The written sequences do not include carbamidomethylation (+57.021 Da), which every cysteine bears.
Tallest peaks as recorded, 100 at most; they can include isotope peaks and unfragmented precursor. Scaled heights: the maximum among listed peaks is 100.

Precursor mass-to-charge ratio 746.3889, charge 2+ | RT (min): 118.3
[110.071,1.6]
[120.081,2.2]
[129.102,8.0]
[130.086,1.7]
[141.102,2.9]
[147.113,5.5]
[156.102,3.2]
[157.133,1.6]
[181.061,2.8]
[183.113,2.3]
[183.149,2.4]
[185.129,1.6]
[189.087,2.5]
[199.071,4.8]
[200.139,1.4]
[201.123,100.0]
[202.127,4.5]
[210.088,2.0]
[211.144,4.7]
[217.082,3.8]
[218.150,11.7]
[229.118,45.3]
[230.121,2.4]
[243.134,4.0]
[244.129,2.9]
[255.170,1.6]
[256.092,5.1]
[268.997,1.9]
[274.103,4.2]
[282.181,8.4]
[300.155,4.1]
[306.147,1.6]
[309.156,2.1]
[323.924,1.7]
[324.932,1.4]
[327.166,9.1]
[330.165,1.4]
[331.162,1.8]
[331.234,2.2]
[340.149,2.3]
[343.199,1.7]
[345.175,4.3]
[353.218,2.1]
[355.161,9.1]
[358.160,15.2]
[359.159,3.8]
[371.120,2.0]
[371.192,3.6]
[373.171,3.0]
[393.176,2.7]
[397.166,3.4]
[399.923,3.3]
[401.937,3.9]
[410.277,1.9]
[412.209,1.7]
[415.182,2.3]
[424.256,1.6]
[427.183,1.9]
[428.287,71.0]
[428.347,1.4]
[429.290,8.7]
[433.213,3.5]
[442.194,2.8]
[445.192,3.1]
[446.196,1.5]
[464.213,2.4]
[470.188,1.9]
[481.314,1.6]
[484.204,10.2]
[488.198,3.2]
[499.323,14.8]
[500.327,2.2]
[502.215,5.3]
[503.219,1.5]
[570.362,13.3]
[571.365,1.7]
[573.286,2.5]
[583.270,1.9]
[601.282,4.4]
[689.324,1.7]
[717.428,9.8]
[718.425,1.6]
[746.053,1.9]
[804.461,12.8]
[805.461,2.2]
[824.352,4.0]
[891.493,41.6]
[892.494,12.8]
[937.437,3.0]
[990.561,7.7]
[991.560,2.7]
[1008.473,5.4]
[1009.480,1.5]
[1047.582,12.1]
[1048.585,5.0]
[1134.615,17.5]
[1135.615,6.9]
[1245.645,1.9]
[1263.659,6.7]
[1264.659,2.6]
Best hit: DIESGVSSFAAPLAK - very high, 99%
Calculated monoisotopic mass: 1490.7617 Da
Intensity explained: 83%
Cleavages seen: 13 of 14
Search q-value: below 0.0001
Protein match: Uncharacterized protein (LtaPh_2214500, A0A640KHV4)
Observed mass: 1490.763 Da
Marked peaks: y1 147.113 | y2 218.150 | y3 331.234 | y4 428.287 | y5 499.323 | y6 570.362 | y7 717.428 | y8 804.461 | y9 891.493 | y10 990.561 | y11 1047.582 | y12 1134.615 | y13 1263.659 | b2 229.118 | b3 358.160 | b4 445.192 | b5 502.215 | b6 601.282 | y1-H2O 129.102 | y1-NH3 130.086 | y2-H2O 200.139 | y4-H2O 410.277 | y13-H2O 1245.645 | b3-H2O 340.149 | b4-H2O 427.183 | b5-H2O 484.204 | b6-H2O 583.270 | a2 201.123 | a3 330.165 | a6 573.286 | int. LA-CO 157.133 | int. PL-CO 183.149 | int. LA 185.129 | int. ES-CO 189.087 | int. ES-H2O 199.071 | int. PL 211.144 | int. ES 217.082 | int. IE 243.134 | int. SGV 244.129 | int. ESG-H2O 256.092 | int. ESG 274.103 | int. APL 282.181 | int. SFA 306.147 | int. SGVS 331.162 | int. AAPL 353.218 | int. ESGV 373.171 | int. SSFA 393.176 | imm F 120.081 | a2 M+1 202.127 | b2 M+1 230.121 | y4 M+1 429.290 | b4 M+1 446.196 | y5 M+1 500.327 | b5 M+1 503.219 | y6 M+1 571.365 | y8 M+1 805.461 | y9 M+1 892.494 | y10 M+1 991.560 | y11 M+1 1048.585 | y12 M+1 1135.615 | y13 M+1 1264.659

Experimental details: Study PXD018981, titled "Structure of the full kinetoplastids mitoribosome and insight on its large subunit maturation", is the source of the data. The study covers Leishmania tarentolae and Trypanosoma cruzi cruzi. Proteins were digested with trypsin. MS2 spectra: HCD, acquired on Q Exactive.